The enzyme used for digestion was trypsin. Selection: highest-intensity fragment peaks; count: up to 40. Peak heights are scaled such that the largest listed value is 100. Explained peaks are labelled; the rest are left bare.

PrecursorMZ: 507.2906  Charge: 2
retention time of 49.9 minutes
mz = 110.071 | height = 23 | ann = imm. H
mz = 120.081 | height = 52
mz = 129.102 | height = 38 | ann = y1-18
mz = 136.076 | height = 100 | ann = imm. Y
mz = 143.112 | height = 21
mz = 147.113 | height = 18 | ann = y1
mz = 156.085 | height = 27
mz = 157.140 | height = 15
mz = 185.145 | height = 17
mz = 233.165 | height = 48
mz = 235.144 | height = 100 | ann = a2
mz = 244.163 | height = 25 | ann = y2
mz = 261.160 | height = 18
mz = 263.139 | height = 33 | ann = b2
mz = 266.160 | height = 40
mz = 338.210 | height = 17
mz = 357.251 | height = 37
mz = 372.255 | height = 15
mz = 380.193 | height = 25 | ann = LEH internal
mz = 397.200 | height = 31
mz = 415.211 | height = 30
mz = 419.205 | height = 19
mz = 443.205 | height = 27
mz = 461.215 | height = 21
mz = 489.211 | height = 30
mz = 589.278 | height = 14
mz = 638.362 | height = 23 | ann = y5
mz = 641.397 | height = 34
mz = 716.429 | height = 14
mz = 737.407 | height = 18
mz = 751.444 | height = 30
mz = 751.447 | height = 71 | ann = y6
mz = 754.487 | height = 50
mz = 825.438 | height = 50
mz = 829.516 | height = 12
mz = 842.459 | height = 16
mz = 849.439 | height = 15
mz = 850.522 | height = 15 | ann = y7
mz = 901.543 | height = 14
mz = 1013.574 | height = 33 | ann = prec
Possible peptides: {"YVLEHKPK": "almost certain"}
Modifications: none | Precursor mass error: -3.9 ppm | Matched intensity: 41% | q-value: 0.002 | Precursor neutral mass: 1012.567 Da | Order not fixed by the main ion series: E4-K6